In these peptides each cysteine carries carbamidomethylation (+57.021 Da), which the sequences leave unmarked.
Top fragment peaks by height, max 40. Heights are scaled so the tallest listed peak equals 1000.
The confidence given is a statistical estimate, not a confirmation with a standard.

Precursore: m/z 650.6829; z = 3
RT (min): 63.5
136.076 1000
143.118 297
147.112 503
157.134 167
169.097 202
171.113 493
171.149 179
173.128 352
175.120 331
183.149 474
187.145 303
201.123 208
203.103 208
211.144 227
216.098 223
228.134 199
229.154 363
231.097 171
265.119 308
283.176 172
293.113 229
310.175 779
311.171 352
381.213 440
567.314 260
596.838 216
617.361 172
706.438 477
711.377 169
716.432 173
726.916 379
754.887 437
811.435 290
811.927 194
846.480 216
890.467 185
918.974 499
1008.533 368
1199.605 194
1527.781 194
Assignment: LGGTLSNDERNLLSVAYK, probability 0.99
Modified residues: none
Calculated mass: 1949.0218 Da
Mass error: +2.6 ppm
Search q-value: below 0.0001
Organism: Dreissena polymorpha
Order taken from the database: N7-D8, E9-L13, S14-V15
Marked peaks:
- 136.076: immonium Y
- 143.118: a2+
- 147.112: y1+
- 171.113: b2+
- 173.128: int. LS-CO
- 201.123: int. LS
- 216.098: int. GGT
- 228.134: b3+
- 310.175: y2+
- 311.171: b4-H2O+
- 381.213: y3+
- 567.314: y5+
- 596.838: y10++
- 711.377: y12++
- 754.887: y13++
- 811.435: y14++
- 811.927: b16-H2O++
- 890.467: y16++
- 918.974: y17++

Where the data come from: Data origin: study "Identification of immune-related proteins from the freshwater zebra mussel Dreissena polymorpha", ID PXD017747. The sample originates from Dreissena polymorpha. Digestion of the proteins employed trypsin. Recorded on Q Exactive HF.